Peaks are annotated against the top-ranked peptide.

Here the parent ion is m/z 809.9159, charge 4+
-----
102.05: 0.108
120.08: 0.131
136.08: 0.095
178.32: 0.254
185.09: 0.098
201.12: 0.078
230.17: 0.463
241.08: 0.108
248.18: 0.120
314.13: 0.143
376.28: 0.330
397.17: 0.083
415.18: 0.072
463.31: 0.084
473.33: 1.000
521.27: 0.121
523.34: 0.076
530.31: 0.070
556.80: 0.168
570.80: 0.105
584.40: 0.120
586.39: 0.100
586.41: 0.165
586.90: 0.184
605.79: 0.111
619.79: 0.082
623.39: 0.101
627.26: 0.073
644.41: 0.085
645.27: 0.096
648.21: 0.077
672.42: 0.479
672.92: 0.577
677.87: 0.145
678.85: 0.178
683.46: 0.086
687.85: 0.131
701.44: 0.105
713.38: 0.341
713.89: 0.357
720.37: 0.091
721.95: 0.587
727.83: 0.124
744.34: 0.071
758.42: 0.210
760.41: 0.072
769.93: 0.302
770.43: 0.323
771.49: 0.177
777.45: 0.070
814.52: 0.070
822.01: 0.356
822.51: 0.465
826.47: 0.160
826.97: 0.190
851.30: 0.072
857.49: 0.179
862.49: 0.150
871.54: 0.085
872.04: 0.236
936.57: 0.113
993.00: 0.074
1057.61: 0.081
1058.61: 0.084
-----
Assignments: y_1 (376.28); y_2 (473.33); y_3 (586.41); y_4 (701.44); y_5 (814.52); y_6^2+ (586.39); y_8^2+ (672.42); y_9^2+ (721.95); y_10^2+ (771.49); y_11^2+ (822.01); y_12^2+ (871.54); b_9 (851.30); b_7-17 (648.21); internal EPS (314.13); internal PSET (415.18); internal GDK[+229.1629] (530.31); internal PSETTE (645.27); immonium E (102.05); whole tag (230.17); y_8^2+ 13C (672.92); y_11^2+ 13C (822.51)
Peptide call: C[+45.9877]SNSAGVGEPSETTEVTVVGDK[+229.1629]LDIPK[+229.1629]
Match probability: 0.90
Other contenders: none
Modifications: methylthio (MMTS) blocking on C1, a TMT 6/10/11-plex tag on K22 and a TMT 6/10/11-plex tag on K27 | Elemental formula: C131[13C]8H232N32[15N]2O49S2 | Precursor mass error: -0.4 ppm | Matched intensity: 48% | Protein: Myomesin-1 (Myom1, Q62234) | Protein positions: 694-720 | Taxon: Mus musculus | Observed mass: 3235.634 Da | Residues whose order the peaks leave open: C1-E9, P10-E15, G20-D21

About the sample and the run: The sample originates from Mus musculus. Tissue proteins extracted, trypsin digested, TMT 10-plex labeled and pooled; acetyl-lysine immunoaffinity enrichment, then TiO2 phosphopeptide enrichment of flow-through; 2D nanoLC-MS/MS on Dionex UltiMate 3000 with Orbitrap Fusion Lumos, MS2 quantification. Sample conditions: strain: C57BL/6J; material: quadriceps muscle; extract: TiO2 phosphopeptide enrichment (acetyl-lysine flow-through); sex: female; mixed groups: young, aged, aged + Corylin, pooled reference. Digestion enzyme: trypsin. Acquisition instrument: Orbitrap Fusion Lumos.